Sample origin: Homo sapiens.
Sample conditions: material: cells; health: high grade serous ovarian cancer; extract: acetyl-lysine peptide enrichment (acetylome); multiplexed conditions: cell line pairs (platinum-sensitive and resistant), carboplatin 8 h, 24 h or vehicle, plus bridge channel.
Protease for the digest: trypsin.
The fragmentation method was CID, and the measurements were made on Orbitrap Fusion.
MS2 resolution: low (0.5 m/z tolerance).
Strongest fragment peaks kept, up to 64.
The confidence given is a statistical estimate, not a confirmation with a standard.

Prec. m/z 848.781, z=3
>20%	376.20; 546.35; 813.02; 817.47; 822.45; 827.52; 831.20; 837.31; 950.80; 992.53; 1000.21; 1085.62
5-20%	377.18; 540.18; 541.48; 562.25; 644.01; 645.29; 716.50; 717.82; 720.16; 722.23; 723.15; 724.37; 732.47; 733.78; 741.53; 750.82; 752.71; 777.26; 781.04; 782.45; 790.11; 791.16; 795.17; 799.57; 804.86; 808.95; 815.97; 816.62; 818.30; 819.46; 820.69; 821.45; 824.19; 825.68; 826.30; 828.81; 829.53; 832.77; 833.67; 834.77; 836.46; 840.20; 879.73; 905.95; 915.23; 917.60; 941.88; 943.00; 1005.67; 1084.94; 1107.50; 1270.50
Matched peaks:
376.20 → y1 +K[TMT6plex]
546.35 → y2 +K[Acetyl]
645.29 → y3 +V
716.50 → y4 +A
833.67 → y12(2+)
540.18 → b2 +[TMT6plex]-FY
992.53 → b6
1107.50 → b7 +D
1270.50 → b8 +Y
915.23 → b13(2+)
950.80 → b14(2+) +A
1000.21 → b15(2+) +V
827.52 → y5-H2O
732.47 → b4-H2O
1084.94 → b16(2+) or y16(2+)
Likeliest peptide: [TMT6plex]-FYPLEIDYGQDEEAVK[Acetyl]K[TMT6plex]
Conf.: 99%
Formula: C112[13C]8H180N22[15N]2O36; Calculated monoisotopic mass: 2543.3201 Da; Taxon: Homo sapiens; Measured neutral mass: 2543.321 Da